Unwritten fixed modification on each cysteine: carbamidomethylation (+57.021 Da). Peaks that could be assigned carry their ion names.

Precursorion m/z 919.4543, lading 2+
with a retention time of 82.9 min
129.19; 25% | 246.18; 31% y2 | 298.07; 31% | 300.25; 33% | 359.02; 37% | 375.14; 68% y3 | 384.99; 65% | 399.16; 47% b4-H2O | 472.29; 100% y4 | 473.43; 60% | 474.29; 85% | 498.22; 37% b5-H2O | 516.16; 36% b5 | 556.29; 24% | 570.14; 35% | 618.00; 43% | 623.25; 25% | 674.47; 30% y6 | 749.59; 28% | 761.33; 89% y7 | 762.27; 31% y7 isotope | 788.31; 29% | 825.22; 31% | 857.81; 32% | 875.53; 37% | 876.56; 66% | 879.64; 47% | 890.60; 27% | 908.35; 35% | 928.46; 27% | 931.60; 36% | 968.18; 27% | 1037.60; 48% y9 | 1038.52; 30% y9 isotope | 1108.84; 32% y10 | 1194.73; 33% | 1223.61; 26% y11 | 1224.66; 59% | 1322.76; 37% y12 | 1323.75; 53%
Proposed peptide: ISDTVVDAYLSAMPEAR (99%)
Molecular formula: C79H128N20O28S
Explained intensity: 38%
Bond coverage: 9 of 16
Species: Methylorubrum extorquens
Precursor neutral mass: 1836.894 Da
Residues the ladder does not order: I1-V5, Y9-L10, A12-M13, A16-R17

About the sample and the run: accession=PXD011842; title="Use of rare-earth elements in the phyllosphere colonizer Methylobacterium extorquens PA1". The biological material was derived from Methylorubrum extorquens PA1. Experimental condition: strain: PA1; material: bacterial cells; setting: in planta (Arabidopsis thaliana phyllosphere). The digest was prepared with trypsin. Instrument and fragmentation method: Orbitrap Fusion, HCD. Fragments were measured at unit resolution, so match them within 0.5 m/z.